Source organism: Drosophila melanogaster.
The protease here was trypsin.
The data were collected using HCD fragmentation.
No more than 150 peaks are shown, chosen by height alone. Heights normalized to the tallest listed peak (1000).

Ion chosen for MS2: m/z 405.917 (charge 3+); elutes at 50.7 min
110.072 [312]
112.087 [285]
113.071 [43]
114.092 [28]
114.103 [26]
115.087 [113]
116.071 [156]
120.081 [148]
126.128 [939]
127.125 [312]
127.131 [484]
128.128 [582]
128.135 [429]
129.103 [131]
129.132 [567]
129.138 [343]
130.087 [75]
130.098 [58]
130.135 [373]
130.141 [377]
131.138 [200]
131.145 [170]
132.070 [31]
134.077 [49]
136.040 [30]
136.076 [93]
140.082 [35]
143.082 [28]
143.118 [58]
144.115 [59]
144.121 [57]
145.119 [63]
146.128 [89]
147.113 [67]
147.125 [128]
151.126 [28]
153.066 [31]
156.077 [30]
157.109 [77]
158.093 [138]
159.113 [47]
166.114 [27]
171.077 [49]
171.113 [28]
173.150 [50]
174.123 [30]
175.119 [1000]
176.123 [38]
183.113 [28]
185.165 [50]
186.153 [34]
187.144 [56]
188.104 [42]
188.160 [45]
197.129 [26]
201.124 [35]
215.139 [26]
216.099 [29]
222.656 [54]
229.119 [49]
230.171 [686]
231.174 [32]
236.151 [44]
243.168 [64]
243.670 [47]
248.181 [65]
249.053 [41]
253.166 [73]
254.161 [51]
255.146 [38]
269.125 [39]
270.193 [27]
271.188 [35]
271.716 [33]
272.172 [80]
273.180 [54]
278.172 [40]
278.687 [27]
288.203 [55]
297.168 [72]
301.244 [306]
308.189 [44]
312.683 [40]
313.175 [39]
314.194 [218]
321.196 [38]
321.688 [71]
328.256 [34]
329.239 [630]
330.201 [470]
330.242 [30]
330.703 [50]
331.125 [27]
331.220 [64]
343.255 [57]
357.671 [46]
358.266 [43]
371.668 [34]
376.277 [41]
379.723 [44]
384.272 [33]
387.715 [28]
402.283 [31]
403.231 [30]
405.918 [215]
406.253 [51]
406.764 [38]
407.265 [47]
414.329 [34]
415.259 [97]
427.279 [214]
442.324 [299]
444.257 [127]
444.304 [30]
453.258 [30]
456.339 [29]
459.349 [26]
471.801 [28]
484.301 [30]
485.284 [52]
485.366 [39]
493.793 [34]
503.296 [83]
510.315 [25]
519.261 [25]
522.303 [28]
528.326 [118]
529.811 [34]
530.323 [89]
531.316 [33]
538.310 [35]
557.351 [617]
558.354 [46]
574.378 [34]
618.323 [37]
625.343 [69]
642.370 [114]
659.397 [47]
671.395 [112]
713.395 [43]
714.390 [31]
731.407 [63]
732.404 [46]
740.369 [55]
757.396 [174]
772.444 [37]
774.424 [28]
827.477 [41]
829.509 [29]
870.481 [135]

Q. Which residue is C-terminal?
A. Arginine, i.e. R.

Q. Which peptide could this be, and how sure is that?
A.
1. [+229.1629]-VLDNTLRR, probability 99%

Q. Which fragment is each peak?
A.
- 112.087: imm R-NH3
- 126.128: reporter
- 127.125: reporter
- 127.131: reporter
- 128.128: reporter
- 128.135: reporter
- 129.132: reporter
- 129.138: reporter
- 130.135: reporter
- 130.141: reporter
- 131.138: reporter
- 131.145: reporter
- 157.109: y1-H2O
- 158.093: y1-NH3
- 166.114: y2(2+)
- 175.119: y1
- 176.123: y1 isotope
- 187.144: internal TL-CO
- 188.104: internal NT-CO
- 197.129: internal TL-H2O
- 201.124: internal LD-CO
- 215.139: internal TL
- 216.099: internal NT
- 222.656: y3(2+)
- 229.119: internal LD
- 230.171: whole tag
- 231.174: whole tag isotope
- 270.193: internal LR
- 273.180: y4(2+)
- 301.244: a1
- 314.194: y2-NH3
- 321.196: y5-H2O(2+)
- 321.688: y5-NH3(2+)
- 329.239: b1
- 330.201: y5(2+)
- 330.242: b1 isotope
- 330.703: y5(2+) isotope
- 331.125: internal DNT
- 331.220: y2
- 387.715: y6(2+)
- 405.918: precursor(3+)
- 406.253: precursor(3+) isotope
- 414.329: a2
- 427.279: y3-NH3
- 442.324: b2
- 444.257: y7(2+)
- 444.304: y3
- 485.284: internal NTLR
- 528.326: y4-NH3
- 557.351: b3
- 558.354: b3 isotope
- 642.370: y5-NH3
- 659.397: y5
- 671.395: b4
- 757.396: y6-NH3
- 772.444: b5
- 774.424: y6
- 870.481: y7-NH3

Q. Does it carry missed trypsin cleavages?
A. 1 in total, after R7.